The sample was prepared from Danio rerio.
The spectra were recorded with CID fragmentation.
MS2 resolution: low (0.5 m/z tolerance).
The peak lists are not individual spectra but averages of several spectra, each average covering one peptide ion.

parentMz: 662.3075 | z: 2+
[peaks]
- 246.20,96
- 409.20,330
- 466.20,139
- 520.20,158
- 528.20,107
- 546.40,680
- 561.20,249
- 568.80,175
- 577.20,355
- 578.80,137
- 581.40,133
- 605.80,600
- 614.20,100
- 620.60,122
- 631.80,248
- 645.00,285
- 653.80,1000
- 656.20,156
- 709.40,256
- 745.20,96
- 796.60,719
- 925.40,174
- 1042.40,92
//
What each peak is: y2 +AR (246.20) | y3 +Y (409.20) | y4 +H (546.40) | y5 +Y (709.40) | y6 +S (796.60) | y7 +E (925.40) | y8 2+ +N (520.20) | y9 2+ +N (577.20) | y10 2+ +G (605.80) | b5 (528.20) | precursor-H2O 2+ (653.80)
Call: IGNNESYHYAR (secure)
Mods: none
Theoretical neutral mass: 1322.6004 Da
Order not shown by the fragments: A10-R11